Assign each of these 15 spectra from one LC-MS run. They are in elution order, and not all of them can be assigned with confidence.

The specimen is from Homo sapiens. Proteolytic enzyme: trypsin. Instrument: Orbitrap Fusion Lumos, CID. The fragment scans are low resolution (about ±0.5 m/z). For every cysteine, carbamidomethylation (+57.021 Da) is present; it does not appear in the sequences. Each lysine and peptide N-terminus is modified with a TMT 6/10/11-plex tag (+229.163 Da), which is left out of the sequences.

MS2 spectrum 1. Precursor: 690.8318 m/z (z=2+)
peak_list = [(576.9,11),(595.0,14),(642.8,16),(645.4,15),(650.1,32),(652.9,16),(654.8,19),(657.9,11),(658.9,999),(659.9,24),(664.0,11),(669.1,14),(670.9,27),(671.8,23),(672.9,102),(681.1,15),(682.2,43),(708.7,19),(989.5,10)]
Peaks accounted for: nothing assigned
Sequences that fit:
1. TGNGPM[Oxidation]SVCGR, 0.60

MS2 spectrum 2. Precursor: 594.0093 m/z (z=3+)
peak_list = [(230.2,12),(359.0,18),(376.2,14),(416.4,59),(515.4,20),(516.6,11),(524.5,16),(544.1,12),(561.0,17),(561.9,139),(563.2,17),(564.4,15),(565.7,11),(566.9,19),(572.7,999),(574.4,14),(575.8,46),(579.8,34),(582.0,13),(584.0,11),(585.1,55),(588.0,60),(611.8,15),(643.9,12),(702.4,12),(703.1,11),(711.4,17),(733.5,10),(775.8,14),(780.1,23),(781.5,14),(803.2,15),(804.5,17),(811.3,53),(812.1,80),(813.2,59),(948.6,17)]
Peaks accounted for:
b6++ 579.8
prec-H2O+++ 588.0
Sequences that fit:
1. EKPSEEM[Oxidation]VK, 0.90
Formula: C69[13C]12H137N14[15N]3O24S
Theoretical neutral mass: 1779.0057 Da
Intensity explained: 5%
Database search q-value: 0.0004

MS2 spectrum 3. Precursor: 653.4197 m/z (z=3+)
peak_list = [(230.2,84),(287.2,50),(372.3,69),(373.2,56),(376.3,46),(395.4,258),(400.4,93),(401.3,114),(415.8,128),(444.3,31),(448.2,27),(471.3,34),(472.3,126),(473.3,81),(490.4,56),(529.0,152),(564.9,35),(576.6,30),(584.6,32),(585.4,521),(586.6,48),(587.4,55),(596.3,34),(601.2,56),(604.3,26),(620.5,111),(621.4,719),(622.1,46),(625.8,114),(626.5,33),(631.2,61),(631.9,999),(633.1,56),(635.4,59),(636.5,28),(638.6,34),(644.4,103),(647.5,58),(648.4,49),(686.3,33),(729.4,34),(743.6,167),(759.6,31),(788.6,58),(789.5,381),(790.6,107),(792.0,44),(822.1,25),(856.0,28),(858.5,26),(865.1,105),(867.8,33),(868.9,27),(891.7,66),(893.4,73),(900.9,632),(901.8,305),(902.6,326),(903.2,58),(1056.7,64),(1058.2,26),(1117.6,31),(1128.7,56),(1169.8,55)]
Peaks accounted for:
y1 376.3
y3++ 415.8
y5 1056.7
y5++ 529.0
y6 1169.8
y6++ 585.4
b1 587.4
b3 789.5
b3++ 395.4
b4 902.6
b6 1128.7
b6++ 564.9
b7++ 743.6
b8++ 792.0
b3 iso1 790.6
Sequences that fit:
1. KSDIPEKPK, 0.99
Formula: C78[13C]16H160N16[15N]4O23
Theoretical neutral mass: 1957.2383 Da
Intensity explained: 32%
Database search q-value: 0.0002

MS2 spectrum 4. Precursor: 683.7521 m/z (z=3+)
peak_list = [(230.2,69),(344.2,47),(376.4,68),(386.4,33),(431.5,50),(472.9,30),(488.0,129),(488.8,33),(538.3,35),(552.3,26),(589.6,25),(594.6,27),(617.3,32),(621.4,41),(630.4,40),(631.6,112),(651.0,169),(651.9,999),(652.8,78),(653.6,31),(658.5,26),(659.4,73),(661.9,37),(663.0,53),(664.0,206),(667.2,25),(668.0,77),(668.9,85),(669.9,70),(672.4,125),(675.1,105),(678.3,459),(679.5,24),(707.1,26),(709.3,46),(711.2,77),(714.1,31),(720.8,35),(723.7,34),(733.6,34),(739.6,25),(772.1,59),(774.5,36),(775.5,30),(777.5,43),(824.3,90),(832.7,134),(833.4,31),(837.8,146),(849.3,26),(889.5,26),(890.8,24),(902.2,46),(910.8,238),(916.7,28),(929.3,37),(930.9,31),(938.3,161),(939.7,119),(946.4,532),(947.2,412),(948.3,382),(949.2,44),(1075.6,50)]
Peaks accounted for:
y1 376.4
y2 733.6
y4++ 488.0
y8++ 711.2
y10++ 832.7
b1 386.4
b5 889.5
b6 946.4
b7 1075.6
b7++ 538.3
b10++ 837.8
Sequences that fit:
1. RNEFLGELQKK, 0.99
Formula: C84[13C]12H160N21[15N]3O24
Theoretical neutral mass: 2048.2351 Da
Intensity explained: 20%
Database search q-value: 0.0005

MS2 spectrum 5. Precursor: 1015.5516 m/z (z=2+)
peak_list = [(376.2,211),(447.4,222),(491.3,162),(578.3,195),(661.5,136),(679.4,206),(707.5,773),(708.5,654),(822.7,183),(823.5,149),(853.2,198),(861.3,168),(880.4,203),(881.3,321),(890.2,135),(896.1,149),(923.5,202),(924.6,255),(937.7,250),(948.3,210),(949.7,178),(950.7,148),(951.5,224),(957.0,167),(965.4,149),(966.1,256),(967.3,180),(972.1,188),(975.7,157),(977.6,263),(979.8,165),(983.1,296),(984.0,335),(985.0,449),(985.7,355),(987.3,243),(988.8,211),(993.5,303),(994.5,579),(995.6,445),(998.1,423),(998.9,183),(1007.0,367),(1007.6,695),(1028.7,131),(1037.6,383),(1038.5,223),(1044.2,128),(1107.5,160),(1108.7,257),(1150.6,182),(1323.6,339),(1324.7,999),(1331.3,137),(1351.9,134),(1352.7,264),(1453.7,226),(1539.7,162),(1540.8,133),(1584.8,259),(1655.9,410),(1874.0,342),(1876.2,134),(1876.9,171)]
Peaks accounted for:
y1 376.2
y2 447.4
y4 707.5
y5 822.7
y6 923.5
y7 1037.6
y8 1150.6
y10 1351.9
y12 1539.7
b2 491.3
b3 578.3
b4 679.4
b6 880.4
b7 993.5
b8 1107.5
b10 1323.6
b4-H2O 661.5
b7-H2O 975.7
b11-NH3 1453.7
prec-H2O++ 1007.0
y7 iso1 1038.5
y12 iso1 1540.8
Sequences that fit:
1. NFSTSNLNTDFLAK, 0.99
Formula: C85[13C]8H146N20[15N]2O28
Theoretical neutral mass: 2029.0886 Da
Intensity explained: 31%
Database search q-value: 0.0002

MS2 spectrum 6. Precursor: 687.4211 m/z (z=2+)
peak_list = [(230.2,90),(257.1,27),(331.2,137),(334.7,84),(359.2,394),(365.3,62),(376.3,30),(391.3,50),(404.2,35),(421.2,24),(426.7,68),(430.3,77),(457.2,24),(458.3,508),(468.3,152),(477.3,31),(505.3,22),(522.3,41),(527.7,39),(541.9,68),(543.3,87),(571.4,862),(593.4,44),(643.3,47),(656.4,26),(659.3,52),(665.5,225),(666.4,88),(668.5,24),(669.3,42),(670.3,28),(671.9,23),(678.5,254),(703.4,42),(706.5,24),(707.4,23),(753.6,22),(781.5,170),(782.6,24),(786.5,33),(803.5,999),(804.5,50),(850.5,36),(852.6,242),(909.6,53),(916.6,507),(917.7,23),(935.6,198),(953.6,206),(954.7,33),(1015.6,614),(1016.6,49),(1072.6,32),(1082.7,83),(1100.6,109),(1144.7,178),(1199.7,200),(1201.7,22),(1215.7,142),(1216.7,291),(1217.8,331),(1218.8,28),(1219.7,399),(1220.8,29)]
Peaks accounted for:
y3 421.2
y4 522.3
y5 593.4
y6 706.5
y7 803.5
y8 916.6
y9 1015.6
b1 359.2
b2 458.3
b3 571.4
b4 668.5
b5 781.5
b6 852.6
b7 953.6
b8 1100.6
b9 1199.7
y2-NH3 257.1
y3-NH3 404.2
y4-NH3 505.3
y7-NH3 786.5
b7-H2O 935.6
b8-H2O 1082.7
a1 331.2
a2 430.3
a3 543.3
a5 753.6
prec-H2O++ 678.5
b5 iso1 782.6
y7 iso1 804.5
y8 iso1 917.7
b7 iso1 954.7
y9 iso1 1016.6
Sequences that fit:
1. EVLPLATFVR, 0.99
Formula: C62[13C]4H109N14[15N]O16
Theoretical neutral mass: 1372.8281 Da
Intensity explained: 68%
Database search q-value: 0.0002

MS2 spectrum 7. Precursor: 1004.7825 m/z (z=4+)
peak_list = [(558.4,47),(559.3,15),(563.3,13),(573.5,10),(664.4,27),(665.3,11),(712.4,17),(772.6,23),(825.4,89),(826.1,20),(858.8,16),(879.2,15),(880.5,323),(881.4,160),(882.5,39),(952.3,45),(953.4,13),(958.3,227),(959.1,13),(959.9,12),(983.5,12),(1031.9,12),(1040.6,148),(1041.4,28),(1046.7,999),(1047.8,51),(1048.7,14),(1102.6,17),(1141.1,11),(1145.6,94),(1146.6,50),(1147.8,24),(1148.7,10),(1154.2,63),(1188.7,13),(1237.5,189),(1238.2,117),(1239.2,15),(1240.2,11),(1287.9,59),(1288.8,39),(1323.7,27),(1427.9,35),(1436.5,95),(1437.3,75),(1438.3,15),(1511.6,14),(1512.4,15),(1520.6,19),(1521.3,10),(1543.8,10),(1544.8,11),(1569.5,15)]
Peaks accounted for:
y21++ 1237.5
y21+++ 825.4
y22++ 1287.9
y25++ 1436.5
y25+++ 958.3
b4 558.4
b8 880.5
b11 1145.6
b15++ 772.6
y35-H2O+++ 1238.2
y28-H2O+++ or y28-NH3+++ 1040.6
y28+++ or a10 1046.7
b4 iso1 559.3
b8 iso1 881.4
b11 iso1 1146.6
Sequences that fit:
1. GEAAPGPAPPAPEATPPPASAAGKDWAFINTNIFAR, 0.90
Formula: C178[13C]8H281N45[15N]2O52
Theoretical neutral mass: 4015.0998 Da
Intensity explained: 76%
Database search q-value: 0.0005

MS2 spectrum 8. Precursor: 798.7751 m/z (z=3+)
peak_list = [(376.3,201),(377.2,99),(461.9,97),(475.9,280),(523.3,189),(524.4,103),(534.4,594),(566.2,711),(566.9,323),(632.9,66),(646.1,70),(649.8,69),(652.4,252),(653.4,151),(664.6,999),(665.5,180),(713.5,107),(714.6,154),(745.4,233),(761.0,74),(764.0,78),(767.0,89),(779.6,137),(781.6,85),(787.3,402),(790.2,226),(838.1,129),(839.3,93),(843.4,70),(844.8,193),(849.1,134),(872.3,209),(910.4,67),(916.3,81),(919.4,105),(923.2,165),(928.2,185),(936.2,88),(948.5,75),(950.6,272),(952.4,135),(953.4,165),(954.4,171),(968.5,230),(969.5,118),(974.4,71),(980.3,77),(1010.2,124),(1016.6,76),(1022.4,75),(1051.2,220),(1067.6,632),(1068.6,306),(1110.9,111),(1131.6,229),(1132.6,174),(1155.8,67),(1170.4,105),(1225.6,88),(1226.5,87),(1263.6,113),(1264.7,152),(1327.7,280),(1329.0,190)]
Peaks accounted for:
y1 376.3
y8 1131.6
y8++ 566.2
y10 1327.7
y10++ 664.6
b7 968.5
b8 1067.6
b8++ 534.4
b10 1263.6
b12++ 745.4
b16++ 953.4
b17++ 1010.2
y7-H2O 1016.6
b6-H2O 787.3
b7 iso1 969.5
b8 iso1 1068.6
y8 iso1 1132.6
Sequences that fit:
1. VFNGASYVPVPEDGPFLK, 0.90
Formula: C108[13C]8H174N22[15N]2O30
Theoretical neutral mass: 2393.3037 Da
Intensity explained: 47%
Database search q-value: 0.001

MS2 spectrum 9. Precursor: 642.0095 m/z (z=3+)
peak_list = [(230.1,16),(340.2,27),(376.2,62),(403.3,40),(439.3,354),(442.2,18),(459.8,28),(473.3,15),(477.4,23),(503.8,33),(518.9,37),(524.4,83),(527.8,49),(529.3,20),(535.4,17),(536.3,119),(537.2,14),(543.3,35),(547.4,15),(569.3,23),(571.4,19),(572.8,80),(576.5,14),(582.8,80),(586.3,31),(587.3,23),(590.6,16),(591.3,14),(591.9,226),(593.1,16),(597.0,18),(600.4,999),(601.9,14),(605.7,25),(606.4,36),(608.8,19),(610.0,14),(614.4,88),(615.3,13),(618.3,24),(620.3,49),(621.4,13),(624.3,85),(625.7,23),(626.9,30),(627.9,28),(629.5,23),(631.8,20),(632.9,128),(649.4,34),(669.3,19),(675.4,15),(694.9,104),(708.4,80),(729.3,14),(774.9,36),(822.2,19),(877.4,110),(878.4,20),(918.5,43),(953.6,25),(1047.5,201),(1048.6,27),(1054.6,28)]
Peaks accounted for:
y1 376.2
y2 536.3
y3 649.4
y5 877.4
y5++ 439.3
y6++ 503.8
b4 708.4
b6 918.5
b6++ 459.8
b7 1047.5
b7++ 524.4
b8++ 572.8
b10++ 694.9
b11++ 774.9
b3-H2O 543.3
y2 iso1 537.2
y5 iso1 878.4
b7 iso1 1048.6
Sequences that fit:
1. MAEFPLEPMLCK, 0.99
Formula: C81[13C]8H144N16[15N]2O22S3
Theoretical neutral mass: 1923.0074 Da
Intensity explained: 37%
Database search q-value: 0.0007

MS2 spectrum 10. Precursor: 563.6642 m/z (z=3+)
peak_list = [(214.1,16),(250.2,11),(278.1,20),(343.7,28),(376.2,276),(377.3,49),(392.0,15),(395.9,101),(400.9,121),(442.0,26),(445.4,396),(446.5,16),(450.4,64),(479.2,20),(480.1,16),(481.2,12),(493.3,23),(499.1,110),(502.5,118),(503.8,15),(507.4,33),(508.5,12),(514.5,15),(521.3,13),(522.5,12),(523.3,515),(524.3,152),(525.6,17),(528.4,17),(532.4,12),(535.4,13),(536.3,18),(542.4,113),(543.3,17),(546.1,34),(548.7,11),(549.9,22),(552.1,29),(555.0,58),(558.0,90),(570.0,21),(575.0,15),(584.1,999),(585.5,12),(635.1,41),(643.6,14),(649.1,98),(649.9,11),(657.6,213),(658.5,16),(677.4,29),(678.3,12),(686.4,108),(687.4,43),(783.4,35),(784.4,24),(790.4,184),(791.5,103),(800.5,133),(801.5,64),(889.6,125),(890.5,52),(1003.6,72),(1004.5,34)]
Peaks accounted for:
y1 376.2
y2 523.3
y3 686.4
y3++ 343.7
y4 800.5
y4++ 400.9
y5++ 450.4
b5 677.4
b6 790.4
b6++ 395.9
b7 889.6
b7++ 445.4
b8 1003.6
b8++ 502.5
b9++ 584.1
b10++ 657.6
y4-NH3 783.4
b8-H2O++ 493.3
prec-H2O+++ 558.0
y1 iso1 377.3
y2 iso1 524.3
b5 iso1 678.3
y3 iso1 687.4
b6 iso1 791.5
y4 iso1 801.5
b7 iso1 890.5
b8 iso1 1004.5
Sequences that fit:
1. SVFGGLVNYFK, 0.99
Formula: C76[13C]8H127N15[15N]2O19
Theoretical neutral mass: 1687.9703 Da
Intensity explained: 81%
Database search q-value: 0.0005

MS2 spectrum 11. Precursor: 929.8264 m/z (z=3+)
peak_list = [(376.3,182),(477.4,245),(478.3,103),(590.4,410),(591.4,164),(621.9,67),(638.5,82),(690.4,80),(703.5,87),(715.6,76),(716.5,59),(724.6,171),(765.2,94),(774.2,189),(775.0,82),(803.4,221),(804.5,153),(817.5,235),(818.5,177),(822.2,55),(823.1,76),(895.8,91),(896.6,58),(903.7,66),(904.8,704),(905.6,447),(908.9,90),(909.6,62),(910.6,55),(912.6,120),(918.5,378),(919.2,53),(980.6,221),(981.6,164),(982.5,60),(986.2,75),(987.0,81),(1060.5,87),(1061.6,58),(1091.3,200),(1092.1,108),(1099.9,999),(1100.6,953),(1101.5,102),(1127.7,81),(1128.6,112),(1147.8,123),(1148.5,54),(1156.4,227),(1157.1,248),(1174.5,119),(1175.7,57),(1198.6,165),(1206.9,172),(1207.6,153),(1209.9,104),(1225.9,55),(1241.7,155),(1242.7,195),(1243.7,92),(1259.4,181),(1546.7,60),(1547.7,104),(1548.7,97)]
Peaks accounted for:
y1 376.3
y2 477.4
y3 590.4
y4 703.5
y5 817.5
y6 980.6
y7 1127.7
y8 1241.7
y8++ 621.9
b4 690.4
b5 803.4
b7 1060.5
b8 1174.5
b11++ 724.6
b12 1546.7
b12++ 774.2
b14++ 904.8
b15++ 986.2
b17++ 1099.9
b18++ 1156.4
b19++ 1206.9
y2 iso1 478.3
y3 iso1 591.4
y6 iso1 981.6
b7 iso1 1061.6
b8 iso1 1175.7
Sequences that fit:
1. AEM[Oxidation]IIEQNTDGVNFYNILTK, 0.99
Formula: C118[13C]8H201N27[15N]2O39S
Theoretical neutral mass: 2786.4566 Da
Intensity explained: 49%
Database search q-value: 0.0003

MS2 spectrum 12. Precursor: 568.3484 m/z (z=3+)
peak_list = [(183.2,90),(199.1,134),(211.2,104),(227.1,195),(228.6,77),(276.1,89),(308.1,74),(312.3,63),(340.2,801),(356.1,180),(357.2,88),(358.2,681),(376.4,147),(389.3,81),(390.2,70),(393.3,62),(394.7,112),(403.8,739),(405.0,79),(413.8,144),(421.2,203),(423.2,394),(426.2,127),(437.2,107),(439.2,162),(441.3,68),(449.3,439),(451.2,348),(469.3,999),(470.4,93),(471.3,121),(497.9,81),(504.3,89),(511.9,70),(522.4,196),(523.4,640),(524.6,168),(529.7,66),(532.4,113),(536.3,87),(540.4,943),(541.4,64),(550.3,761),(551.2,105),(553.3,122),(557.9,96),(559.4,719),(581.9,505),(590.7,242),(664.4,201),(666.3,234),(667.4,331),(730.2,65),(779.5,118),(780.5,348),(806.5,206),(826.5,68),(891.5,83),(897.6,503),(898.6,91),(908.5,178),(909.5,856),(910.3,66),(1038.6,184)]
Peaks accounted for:
y1 376.4
y2 523.4
y5 806.5
y5++ 403.8
y6++ 439.2
b5 826.5
b5++ 413.8
b6 897.6
b6++ 449.3
b7++ 497.9
b9++ 590.7
b10++ 664.4
y1-H2O 358.2
b5-H2O++ 405.0
b8-H2O++ 532.4
b9-H2O++ 581.9
b6 iso1 898.6
Sequences that fit:
1. IPCLLAPSVFK, 0.90
Formula: C75[13C]8H137N15[15N]2O18S
Theoretical neutral mass: 1702.0257 Da
Intensity explained: 32%
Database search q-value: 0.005

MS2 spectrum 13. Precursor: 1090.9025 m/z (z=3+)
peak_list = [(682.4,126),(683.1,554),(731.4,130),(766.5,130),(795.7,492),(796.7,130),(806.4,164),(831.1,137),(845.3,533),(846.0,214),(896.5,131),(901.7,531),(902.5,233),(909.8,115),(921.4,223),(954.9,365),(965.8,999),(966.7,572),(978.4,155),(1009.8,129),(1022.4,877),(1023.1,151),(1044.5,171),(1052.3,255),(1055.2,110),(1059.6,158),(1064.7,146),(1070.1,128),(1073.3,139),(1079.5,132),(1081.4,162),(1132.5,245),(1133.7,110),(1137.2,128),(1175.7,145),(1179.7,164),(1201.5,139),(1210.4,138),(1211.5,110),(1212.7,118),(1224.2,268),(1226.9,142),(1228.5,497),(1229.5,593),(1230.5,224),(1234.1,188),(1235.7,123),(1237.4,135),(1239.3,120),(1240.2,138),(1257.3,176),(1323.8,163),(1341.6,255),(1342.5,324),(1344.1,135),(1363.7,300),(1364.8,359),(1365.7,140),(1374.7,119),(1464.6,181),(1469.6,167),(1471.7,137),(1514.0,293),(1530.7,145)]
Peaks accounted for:
y7 806.4
y8 921.4
y9 1081.4
y10 1228.5
y11 1341.6
y12 1469.6
y16++ 954.9
y23++ 1342.5
b6 1133.7
b10++ 795.7
b11++ 845.3
b12++ 901.7
b13++ 965.8
b14++ 1022.4
b16++ 1175.7
b8++ or b2-H2O 682.4
b8 or b19++ 1363.7
Sequences that fit:
1. KLQTGFTEPEVLQIFCDTCEAVAR, 0.99
Formula: C138[13C]8H234N34[15N]2O44S2
Theoretical neutral mass: 3269.6830 Da
Intensity explained: 41%
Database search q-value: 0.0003

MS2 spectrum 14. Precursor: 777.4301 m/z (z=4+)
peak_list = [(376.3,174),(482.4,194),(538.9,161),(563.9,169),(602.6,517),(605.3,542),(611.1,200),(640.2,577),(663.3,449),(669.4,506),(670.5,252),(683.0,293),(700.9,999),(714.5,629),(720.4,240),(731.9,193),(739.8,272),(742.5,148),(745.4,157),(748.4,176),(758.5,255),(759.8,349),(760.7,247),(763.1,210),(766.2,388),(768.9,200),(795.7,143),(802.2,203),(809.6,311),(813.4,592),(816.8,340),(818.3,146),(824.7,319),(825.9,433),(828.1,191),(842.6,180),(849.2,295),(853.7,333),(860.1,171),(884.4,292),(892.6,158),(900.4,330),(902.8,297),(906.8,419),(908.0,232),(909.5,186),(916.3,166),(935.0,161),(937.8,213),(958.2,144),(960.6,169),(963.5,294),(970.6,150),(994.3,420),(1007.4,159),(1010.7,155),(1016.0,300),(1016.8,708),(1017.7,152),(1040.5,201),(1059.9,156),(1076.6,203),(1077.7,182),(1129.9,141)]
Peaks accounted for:
y6 669.4
y9 1010.7
y14++ 739.8
y19++ 1016.0
b5 759.8
b7 963.5
b8 1076.6
b15++ 892.6
y6 iso1 670.5
Sequences that fit:
1. TSLDLGM[Oxidation]IPNDVQGPSLLIDLPVVAQR, 0.90
Formula: C134[13C]4H233N34[15N]O43S
Theoretical neutral mass: 3105.6947 Da
Intensity explained: 14%
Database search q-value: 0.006

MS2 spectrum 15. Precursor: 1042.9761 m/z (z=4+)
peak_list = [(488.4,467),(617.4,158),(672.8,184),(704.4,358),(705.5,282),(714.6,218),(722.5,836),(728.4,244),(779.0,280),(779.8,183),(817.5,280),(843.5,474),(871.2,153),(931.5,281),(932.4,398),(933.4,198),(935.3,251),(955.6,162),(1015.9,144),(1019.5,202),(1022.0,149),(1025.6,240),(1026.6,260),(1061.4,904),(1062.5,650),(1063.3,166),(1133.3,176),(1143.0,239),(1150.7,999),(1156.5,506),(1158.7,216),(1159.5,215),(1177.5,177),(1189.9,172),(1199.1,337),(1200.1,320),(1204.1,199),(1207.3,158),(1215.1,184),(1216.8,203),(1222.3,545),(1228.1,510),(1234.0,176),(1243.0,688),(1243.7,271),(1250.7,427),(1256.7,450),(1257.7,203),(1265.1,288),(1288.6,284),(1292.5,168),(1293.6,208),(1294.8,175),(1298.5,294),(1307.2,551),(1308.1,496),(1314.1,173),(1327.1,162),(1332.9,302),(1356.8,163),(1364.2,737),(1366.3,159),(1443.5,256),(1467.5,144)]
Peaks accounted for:
y4 488.4
y5 617.4
y6 704.4
y7 817.5
y8 931.5
y10 1177.5
y11 1292.5
y20++ 1199.1
y21++ 1243.0
y22++ 1307.2
b5 728.4
b7 932.4
b8 1061.4
b12 1443.5
b19++ 1158.7
b20++ 1215.1
b7 iso1 933.4
Sequences that fit:
1. DNGPDGM[Oxidation]EPEGVIESNWNEIVDSFDDMNLSESLLR, 0.99
Formula: C173[13C]4H271N44[15N]O67S2
Theoretical neutral mass: 4167.8728 Da
Intensity explained: 29%
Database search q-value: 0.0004